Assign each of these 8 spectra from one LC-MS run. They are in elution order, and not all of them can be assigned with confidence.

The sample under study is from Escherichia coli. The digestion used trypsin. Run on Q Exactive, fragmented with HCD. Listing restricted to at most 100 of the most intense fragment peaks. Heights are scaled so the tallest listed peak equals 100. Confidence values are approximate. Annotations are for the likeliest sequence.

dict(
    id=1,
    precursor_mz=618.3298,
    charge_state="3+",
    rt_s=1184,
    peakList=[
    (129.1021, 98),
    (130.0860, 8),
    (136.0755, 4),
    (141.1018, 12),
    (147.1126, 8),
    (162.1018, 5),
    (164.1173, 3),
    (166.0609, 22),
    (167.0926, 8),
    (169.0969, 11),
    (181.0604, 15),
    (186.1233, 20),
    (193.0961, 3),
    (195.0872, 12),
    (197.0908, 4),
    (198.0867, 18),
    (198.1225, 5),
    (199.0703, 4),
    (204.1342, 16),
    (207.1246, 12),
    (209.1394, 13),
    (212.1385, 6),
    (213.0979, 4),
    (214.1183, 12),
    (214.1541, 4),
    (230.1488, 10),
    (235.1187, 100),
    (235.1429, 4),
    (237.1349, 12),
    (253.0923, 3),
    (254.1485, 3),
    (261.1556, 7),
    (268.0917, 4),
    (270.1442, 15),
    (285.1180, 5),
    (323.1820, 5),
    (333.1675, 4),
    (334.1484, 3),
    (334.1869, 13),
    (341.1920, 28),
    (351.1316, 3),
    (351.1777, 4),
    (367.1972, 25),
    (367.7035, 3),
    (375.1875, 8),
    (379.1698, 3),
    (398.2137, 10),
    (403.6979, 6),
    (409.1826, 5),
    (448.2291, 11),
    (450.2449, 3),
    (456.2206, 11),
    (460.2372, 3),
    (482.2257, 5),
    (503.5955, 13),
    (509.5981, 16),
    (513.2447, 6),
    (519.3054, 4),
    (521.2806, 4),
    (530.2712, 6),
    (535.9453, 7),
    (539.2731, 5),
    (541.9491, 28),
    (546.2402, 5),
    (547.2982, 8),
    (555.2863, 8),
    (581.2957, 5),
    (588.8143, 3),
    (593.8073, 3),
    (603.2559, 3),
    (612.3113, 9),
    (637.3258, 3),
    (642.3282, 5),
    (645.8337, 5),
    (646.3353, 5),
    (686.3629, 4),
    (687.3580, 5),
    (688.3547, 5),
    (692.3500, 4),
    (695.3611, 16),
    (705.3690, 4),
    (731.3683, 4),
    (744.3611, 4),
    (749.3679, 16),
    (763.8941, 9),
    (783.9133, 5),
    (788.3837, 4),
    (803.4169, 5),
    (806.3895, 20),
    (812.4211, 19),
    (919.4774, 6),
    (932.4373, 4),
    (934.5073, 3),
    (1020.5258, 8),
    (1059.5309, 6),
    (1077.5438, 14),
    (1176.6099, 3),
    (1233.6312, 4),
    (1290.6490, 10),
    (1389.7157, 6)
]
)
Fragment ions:
y1 +K: 147.11
y2 +G: 204.13
y3 +H: 341.19
y4 +D: 456.22
y5 +V: 555.29
y6 +H(+57.02): 749.37
y6++: 375.19
y7 +G: 806.39
y7++: 403.70
y8 +I: 919.48
y8++: 460.24
y9 +T: 1020.53
y10 +G: 1077.54
y10++: 539.27
y11 +V: 1176.61
y11++: 588.81
y12 +N: 1290.65
y12++: 645.83
y13 +V: 1389.72
y13++: 695.36
y14++ +H: 763.89
y14+++: 509.60
y15++ +P: 812.42
y15+++: 541.95
b2 +TK: 230.15
b9: 934.51
y1-H2O: 129.10
y1-NH3: 130.09
y2-H2O: 186.12
y3-H2O: 323.18
y6-H2O: 731.37
y7-H2O: 788.38
y10-H2O: 1059.53
y10-H2O++: 530.27
y12-NH3++: 637.33
y13-H2O++: 686.36
y15-H2O++: 803.42
b2-H2O: 212.14
internal PHV: 334.19
internal HVN: 351.18
internal H(+57.02)VD: 409.18
internal PHVN: 448.23
internal HVNV: 450.24
internal H(+57.02)VDH: 546.24
internal PHVNV: 547.30
y12++ iso1: 646.34
Proposed sequence: TKPHVNVGTIGH(+57.02)VDHGK (65%); alternatively TKPHVNVGTIGHVDH(+57.02)GK (5%); alternatively other (30%)
The peaks do not settle the modification site.

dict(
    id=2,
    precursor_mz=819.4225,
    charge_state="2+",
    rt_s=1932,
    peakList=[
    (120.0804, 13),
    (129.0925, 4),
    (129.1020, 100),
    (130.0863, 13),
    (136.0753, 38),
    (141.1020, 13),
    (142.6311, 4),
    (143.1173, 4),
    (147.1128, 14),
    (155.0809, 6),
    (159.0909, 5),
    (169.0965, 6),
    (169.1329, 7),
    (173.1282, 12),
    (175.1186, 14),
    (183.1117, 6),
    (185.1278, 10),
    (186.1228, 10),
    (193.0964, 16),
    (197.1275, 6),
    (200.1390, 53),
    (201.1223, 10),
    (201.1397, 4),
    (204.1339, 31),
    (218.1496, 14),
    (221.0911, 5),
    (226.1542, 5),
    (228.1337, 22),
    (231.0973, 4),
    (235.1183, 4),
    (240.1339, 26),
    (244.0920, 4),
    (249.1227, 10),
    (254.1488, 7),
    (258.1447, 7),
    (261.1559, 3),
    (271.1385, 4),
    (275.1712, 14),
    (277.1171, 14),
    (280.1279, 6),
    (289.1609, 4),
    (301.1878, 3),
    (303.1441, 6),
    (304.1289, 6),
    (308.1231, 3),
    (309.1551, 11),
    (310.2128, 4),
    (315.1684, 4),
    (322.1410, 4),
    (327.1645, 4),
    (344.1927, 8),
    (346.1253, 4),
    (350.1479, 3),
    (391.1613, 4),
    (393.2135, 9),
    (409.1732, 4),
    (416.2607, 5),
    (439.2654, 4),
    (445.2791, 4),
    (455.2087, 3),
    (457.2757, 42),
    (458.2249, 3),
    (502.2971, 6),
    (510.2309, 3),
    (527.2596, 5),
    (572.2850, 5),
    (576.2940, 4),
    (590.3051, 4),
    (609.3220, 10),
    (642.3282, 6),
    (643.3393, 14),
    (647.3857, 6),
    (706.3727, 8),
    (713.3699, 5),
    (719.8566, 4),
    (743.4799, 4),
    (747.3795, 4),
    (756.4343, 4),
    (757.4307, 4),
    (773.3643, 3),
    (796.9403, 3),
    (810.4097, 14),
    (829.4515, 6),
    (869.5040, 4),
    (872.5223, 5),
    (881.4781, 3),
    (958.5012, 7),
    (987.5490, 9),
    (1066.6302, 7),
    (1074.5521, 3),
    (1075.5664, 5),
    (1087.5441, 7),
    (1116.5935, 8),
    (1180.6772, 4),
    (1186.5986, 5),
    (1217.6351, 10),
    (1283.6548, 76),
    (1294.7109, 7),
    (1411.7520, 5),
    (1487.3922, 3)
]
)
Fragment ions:
y1 +K: 147.11
y2 +A: 218.15
y4 +NI: 445.28
y6 +K(+57.02)L: 743.48
y7 +E: 872.52
y8 +D: 987.55
y9 +E: 1116.59
y10 +T: 1217.64
y10++: 609.32
b2 +LS: 201.12
b3 +G: 258.14
y1-H2O: 129.10
y1-NH3: 130.09
y2-H2O: 200.14
b2-H2O: 183.11
b3-H2O: 240.13
a2: 173.13
precursor-H2O++: 810.41
internal GYT-H2O: 304.13
internal SGY: 308.12
internal GYT: 322.14
internal TED: 346.13
internal SGYT: 409.17
Imm-Y: 136.08
Proposed sequence: LSGYTEDEK(+57.02)LNIAK (65%); alternatively other (35%)

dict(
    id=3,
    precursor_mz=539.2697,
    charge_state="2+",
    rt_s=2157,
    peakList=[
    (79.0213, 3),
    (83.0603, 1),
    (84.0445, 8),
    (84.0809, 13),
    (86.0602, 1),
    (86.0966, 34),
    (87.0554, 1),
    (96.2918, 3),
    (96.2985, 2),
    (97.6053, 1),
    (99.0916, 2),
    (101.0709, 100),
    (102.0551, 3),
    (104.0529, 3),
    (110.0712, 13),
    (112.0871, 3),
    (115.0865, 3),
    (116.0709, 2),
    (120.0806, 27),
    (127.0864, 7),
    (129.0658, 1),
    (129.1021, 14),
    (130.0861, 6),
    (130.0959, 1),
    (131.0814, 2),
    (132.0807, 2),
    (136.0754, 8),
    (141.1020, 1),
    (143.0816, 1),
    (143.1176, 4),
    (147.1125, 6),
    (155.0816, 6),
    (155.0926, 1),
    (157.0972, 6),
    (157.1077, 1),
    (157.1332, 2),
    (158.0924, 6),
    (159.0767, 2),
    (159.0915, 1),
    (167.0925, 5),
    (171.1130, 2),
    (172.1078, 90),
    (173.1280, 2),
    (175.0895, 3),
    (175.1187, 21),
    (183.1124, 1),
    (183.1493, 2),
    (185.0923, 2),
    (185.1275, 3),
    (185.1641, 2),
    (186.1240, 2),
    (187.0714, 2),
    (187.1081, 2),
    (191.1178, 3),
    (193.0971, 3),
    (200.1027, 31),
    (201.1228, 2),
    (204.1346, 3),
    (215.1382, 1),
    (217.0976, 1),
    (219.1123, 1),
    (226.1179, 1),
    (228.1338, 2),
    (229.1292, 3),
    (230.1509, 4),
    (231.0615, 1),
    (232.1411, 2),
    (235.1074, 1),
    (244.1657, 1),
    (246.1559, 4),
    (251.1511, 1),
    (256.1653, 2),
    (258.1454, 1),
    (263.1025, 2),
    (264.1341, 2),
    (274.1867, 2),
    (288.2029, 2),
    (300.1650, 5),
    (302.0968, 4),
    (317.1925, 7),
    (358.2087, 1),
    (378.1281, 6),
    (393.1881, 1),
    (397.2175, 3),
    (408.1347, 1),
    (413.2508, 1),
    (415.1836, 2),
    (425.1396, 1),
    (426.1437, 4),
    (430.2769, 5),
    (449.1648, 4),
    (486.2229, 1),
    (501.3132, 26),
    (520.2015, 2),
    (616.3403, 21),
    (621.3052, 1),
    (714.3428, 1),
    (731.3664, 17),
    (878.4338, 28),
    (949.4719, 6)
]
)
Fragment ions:
y1 +R: 175.12
y2 +A: 246.16
y3 +A: 317.19
y4 +I: 430.28
y5 +A: 501.31
y6 +D: 616.34
y7 +D: 731.37
y8 +F: 878.43
y9 +A: 949.47
b1 +(+57.02)-A: 129.07
b2 +A: 200.10
y1-H2O: 157.11
y1-NH3: 158.09
y2-NH3: 229.13
y3-NH3: 300.17
y4-NH3: 413.25
y7-NH3: 714.34
a1: 101.07
a2: 172.11
internal AA-CO: 115.09
internal AA: 143.08
internal AI-CO: 157.13
internal DA-CO: 159.08
internal AI: 185.13
internal DA: 187.07
internal AF-CO: 191.12
internal AF: 219.11
internal DD: 231.06
internal FD-CO: 235.11
internal AIA: 256.17
internal FD: 263.10
internal DDA: 302.10
internal FDD: 378.13
internal DDAI: 415.18
internal AFDD: 449.16
Imm-L/I: 86.10
Imm-R-NH3: 112.09
Imm-F: 120.08
Proposed sequence: (+57.02)-AAFDDAIAAR (90%)
Elemental formula: C46H72N14O16
Mass error: -0.2 ppm
Protein's organism: Escherichia coli
Residues the ladder does not order: none

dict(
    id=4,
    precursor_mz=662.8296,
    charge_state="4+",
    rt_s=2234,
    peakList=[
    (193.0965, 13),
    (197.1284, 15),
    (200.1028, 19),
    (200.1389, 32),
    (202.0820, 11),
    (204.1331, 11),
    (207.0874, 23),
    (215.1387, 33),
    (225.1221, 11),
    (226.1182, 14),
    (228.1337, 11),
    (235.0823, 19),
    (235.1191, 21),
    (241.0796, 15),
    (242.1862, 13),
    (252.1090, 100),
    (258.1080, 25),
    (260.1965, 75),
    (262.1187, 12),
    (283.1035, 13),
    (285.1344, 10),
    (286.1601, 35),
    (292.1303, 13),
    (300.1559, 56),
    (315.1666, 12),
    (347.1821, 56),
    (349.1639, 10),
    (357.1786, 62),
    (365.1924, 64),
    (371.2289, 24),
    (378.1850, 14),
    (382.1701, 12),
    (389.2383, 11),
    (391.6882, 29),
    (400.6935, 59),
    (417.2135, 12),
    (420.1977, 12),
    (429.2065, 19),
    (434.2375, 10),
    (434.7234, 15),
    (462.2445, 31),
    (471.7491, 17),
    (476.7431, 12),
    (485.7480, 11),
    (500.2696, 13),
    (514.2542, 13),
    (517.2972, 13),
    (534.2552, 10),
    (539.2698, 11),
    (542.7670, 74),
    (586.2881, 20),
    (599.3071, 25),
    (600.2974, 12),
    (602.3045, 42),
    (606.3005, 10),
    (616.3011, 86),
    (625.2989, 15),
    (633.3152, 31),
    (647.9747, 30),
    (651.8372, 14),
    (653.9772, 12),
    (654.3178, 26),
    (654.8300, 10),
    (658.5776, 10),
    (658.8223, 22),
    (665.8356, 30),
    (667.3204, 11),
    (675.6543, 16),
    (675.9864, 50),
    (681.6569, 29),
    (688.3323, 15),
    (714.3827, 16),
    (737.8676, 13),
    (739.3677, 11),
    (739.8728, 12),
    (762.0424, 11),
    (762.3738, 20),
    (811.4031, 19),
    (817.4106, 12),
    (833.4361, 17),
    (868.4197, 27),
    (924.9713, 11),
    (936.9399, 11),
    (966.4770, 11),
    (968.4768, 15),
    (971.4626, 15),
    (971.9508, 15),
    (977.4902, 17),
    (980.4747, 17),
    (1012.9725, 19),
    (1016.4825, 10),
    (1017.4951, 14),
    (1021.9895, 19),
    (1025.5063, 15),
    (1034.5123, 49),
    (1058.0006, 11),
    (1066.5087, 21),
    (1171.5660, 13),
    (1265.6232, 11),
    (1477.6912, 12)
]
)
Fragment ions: -
Proposed sequence: no peptide assigned

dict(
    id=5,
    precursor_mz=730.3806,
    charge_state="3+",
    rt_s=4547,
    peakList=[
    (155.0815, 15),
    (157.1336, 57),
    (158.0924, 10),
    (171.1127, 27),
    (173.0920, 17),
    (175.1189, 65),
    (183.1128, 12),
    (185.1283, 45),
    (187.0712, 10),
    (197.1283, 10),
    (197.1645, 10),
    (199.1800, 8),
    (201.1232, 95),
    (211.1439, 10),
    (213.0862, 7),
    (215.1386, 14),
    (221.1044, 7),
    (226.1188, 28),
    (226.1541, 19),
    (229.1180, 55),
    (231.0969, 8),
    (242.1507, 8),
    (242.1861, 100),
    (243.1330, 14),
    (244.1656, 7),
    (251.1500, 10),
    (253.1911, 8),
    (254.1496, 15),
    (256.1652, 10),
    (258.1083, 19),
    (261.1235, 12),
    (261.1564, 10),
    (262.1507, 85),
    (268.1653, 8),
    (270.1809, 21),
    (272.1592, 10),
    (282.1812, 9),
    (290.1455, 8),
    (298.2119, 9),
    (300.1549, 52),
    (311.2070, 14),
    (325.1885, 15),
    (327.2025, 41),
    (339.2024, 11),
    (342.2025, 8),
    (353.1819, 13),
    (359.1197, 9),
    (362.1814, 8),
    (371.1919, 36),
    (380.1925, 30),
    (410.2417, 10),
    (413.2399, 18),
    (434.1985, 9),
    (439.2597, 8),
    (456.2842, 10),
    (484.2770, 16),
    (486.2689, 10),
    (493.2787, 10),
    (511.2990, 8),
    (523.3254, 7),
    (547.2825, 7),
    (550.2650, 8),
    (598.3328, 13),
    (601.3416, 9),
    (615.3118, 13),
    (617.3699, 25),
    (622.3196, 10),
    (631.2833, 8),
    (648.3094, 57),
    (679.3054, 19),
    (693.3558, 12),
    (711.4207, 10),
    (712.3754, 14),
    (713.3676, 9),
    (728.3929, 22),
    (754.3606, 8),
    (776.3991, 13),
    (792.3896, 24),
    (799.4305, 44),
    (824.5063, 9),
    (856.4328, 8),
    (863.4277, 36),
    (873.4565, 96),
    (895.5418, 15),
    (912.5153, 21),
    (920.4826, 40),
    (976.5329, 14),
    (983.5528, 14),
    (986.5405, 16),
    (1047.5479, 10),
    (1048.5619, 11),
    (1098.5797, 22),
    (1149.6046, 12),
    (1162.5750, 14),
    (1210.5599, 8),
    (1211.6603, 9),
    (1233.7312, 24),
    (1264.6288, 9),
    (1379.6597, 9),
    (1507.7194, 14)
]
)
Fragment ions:
y1 +R: 175.12
y2 +D: 290.15
y5 +PFN: 648.31
y6 +K: 776.40
y7 +P: 873.46
y8 +L: 986.54
y9 +Y: 1149.60
y10 +D: 1264.63
y11 +D: 1379.66
y13 +GA: 1507.72
y13++: 754.36
b2 +(+57.02)-VL: 270.18
b3 +G: 327.20
y1-NH3: 158.09
y5-NH3: 631.28
y6-NH3++: 380.19
y7-NH3: 856.43
a2: 242.19
internal LGA: 242.15
internal GLE: 300.15
internal GADD: 359.12
internal ELGA: 371.19
internal LGLE: 413.24
Proposed sequence: (+57.02)-VLGLELGADDYLPKPFNDR (75%); alternatively other (25%)

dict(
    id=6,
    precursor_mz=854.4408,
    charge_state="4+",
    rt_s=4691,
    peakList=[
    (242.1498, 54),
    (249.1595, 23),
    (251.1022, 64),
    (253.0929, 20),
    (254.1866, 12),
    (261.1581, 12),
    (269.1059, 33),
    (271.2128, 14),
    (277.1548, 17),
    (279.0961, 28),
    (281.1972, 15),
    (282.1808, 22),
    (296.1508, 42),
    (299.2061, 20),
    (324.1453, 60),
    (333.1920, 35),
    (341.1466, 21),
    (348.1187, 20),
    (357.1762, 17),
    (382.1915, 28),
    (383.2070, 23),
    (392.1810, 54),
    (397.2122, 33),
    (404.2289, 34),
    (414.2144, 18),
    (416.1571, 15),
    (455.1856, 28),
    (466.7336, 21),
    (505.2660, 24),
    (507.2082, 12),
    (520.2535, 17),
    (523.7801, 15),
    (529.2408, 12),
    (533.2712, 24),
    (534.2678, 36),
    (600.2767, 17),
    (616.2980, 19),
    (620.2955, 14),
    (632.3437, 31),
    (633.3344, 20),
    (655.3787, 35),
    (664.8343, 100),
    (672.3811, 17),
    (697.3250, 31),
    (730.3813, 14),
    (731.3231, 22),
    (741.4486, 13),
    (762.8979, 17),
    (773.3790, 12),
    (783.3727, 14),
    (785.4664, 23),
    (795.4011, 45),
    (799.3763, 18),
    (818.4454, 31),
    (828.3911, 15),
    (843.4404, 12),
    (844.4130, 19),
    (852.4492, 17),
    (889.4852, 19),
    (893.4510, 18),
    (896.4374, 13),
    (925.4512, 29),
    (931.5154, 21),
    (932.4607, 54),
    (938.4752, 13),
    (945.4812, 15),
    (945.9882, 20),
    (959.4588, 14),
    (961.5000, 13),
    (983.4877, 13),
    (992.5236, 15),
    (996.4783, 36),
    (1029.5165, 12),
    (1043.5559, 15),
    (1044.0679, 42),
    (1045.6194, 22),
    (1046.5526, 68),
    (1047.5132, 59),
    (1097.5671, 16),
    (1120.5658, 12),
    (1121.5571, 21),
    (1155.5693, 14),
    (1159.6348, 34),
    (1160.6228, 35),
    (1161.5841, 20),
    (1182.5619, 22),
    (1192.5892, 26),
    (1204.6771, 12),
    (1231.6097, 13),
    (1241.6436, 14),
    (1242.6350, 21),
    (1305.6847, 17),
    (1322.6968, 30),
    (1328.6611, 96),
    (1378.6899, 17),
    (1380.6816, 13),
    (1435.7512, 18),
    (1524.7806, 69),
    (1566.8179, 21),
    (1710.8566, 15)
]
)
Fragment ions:
y2 +WK: 333.19
y3 +A: 404.23
y4 +E: 533.27
y5 +V: 632.34
y6 +Y: 795.40
y7 +H: 932.46
y7++: 466.73
y10 +AID: 1231.61
y11 +P: 1328.66
y11++: 664.83
y13 +PV: 1524.78
y13++: 762.90
y14 +W: 1710.86
b9: 1160.62
b23+++: 961.50
b2-H2O: 282.18
b8-H2O: 1029.52
b10-H2O: 1305.68
b13-NH3++: 844.41
internal QLD: 357.18
internal LMH: 382.19
internal WPV: 383.21
internal LDY: 392.18
internal DHY: 416.16
internal MHW: 455.19
internal LDYI: 505.27
internal DYID: 507.21
internal IDHY: 529.24
internal PAIDH: 534.27
internal PAIDHY: 697.33
Proposed sequence: K(+58.01)LQLDYIDLYLMHWPVPAIDHYVEAWK (35%); alternatively other (65%)

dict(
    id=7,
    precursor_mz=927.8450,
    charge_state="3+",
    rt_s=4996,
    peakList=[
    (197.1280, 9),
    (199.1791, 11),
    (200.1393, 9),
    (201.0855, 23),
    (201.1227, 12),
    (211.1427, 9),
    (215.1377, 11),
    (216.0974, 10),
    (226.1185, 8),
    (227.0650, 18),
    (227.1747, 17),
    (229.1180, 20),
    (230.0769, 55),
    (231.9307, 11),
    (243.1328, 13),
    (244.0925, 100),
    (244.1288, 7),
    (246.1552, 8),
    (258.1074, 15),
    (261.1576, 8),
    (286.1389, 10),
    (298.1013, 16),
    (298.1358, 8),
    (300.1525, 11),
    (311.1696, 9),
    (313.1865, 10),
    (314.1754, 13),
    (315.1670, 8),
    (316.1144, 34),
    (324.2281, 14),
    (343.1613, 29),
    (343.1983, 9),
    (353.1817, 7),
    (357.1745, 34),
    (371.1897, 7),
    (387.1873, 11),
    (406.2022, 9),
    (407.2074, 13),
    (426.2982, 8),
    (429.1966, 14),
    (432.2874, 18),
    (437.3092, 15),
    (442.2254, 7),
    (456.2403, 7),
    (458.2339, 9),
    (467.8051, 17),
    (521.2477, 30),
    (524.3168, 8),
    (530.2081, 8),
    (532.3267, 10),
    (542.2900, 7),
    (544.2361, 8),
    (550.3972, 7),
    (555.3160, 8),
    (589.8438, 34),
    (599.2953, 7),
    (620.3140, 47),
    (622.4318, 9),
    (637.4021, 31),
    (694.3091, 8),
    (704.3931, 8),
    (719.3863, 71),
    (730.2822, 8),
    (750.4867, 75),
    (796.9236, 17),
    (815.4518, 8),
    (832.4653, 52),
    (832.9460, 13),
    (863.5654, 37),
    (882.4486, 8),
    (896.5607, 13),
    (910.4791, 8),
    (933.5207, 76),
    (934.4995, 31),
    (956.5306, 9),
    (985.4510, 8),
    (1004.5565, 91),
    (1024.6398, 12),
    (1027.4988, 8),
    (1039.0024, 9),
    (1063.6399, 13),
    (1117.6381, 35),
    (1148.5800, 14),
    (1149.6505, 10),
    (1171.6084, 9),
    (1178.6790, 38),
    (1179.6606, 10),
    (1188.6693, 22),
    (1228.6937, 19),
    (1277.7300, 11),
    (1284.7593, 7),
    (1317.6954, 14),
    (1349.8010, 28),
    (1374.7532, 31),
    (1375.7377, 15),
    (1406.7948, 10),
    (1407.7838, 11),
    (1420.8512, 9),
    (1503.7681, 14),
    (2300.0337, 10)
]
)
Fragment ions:
y3 +TMR: 407.21
y4 +N: 521.25
y5 +V: 620.31
y6 +V: 719.39
y7 +L: 832.47
y8 +T: 933.52
y9 +A: 1004.56
y10 +L: 1117.64
y11 +A: 1188.67
y12 +E: 1317.70
y13 +G: 1374.75
y14 +E: 1503.77
b3 +AGK(+58.01): 315.17
b11: 1179.66
b13 +VE: 1407.78
b13++: 704.39
b16++ +GEA: 832.95
y7-NH3: 815.45
b3-NH3: 298.14
b10-NH3++: 524.32
internal GEA: 258.11
internal VEG: 286.14
internal AED-H2O: 298.10
internal VVN: 313.19
internal AED: 316.11
internal PLL: 324.23
internal GEAL: 371.19
internal IAED: 429.20
internal PLLI: 437.31
internal PLLII: 550.40
Proposed sequence: AGK(+58.01)PLLIIAEDVEGEALATLVVNTMR (70%); alternatively other (30%)

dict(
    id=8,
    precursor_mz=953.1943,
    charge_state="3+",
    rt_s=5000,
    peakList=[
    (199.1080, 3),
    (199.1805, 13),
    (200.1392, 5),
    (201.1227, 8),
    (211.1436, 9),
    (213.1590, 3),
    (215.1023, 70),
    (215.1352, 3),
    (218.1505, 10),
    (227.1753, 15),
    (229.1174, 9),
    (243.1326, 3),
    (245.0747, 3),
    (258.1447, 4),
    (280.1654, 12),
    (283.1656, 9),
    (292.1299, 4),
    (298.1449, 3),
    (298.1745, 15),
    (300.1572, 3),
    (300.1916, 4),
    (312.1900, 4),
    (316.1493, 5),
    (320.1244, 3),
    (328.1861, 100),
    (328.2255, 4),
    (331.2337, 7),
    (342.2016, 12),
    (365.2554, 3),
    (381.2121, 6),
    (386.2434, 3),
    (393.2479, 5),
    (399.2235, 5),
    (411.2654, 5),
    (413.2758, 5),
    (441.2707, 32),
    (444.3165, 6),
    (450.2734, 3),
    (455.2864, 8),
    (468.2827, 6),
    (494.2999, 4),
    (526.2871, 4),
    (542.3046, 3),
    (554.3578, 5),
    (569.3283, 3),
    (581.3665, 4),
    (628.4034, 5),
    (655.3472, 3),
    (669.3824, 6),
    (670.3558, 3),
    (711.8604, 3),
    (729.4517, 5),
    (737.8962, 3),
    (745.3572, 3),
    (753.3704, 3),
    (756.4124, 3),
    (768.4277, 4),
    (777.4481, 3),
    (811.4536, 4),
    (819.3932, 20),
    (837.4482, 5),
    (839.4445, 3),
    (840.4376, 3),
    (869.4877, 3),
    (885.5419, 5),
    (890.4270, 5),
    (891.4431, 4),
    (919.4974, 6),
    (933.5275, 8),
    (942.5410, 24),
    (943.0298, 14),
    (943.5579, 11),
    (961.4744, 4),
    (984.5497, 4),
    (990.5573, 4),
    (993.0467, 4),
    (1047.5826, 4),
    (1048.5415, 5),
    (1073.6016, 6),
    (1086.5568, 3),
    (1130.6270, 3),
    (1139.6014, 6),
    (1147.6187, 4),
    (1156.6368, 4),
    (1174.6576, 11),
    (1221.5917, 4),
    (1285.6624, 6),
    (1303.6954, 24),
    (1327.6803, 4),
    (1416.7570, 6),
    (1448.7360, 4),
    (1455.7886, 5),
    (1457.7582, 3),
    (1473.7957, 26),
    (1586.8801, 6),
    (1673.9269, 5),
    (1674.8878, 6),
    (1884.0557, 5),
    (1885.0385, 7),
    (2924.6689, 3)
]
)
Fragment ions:
y2 +AK: 218.15
y3 +I: 331.23
y4 +L: 444.32
y8: 933.53
y9 +G: 990.56
y10 +G: 1047.58
b2 +DV: 215.10
b3 +L: 328.19
b4 +L: 441.27
b5 +L: 554.36
b6 +D: 669.38
b8 +VT: 869.49
y2-H2O: 200.14
y2-NH3: 201.12
y6-H2O: 628.40
y16-NH3: 1674.89
y16-H2O++: 837.45
a3: 300.19
a4: 413.28
internal SLG: 258.14
internal VTP-H2O: 280.17
internal VTP: 298.17
internal GIE: 300.16
internal TPL: 312.19
internal DVT: 316.15
internal LLD: 342.20
internal TPLS: 399.22
internal LLLD: 455.29
internal PLSLG: 468.28
internal PLSLGI: 581.37
Proposed sequence: DVLLLDVTPLSLGIETMGGVM(+57.02)TTLIAK (20%); alternatively DVLLLDVTPLSLGIETM(+57.02)GGVMTTLIAK (10%); alternatively other (70%)
The peaks do not settle the modification site.